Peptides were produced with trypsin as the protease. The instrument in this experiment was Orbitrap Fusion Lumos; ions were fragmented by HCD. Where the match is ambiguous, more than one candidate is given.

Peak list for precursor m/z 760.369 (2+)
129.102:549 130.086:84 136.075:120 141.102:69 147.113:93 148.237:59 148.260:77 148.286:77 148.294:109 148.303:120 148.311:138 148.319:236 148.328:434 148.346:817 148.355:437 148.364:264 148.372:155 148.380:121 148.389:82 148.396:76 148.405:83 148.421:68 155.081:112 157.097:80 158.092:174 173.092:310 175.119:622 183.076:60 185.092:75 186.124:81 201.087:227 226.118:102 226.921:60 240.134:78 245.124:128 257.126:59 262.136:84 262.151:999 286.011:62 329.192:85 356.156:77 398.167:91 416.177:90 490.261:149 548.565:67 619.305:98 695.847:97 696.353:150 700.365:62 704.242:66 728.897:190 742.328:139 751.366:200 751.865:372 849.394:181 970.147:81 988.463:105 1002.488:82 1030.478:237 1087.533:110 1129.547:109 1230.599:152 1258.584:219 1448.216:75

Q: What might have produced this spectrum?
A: EAAGSVRTEEVESR (99%)

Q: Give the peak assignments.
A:
mz,ion
175.119,y1
262.151,y2
490.261,y4
619.305,y5
849.394,y7
695.847,y13(2+)
201.087,b2
416.177,b5
1030.478,b10
1129.547,b11
1258.584,b12
158.092,y1-NH3
245.124,y2-NH3
988.463,y8-NH3
1087.533,y9-NH3
1230.599,y11-H2O
183.076,b2-H2O
398.167,b5-H2O
173.092,a2
1002.488,a10
751.366,precursor-H2O(2+)
696.353,y13(2+) 13C

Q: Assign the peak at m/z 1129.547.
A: At m/z 1129.547 the ion is b11, which denotes the first 11 residues (EAAGSVRTEEV), charge 1+.

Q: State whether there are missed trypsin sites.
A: 1, C-terminal to R7.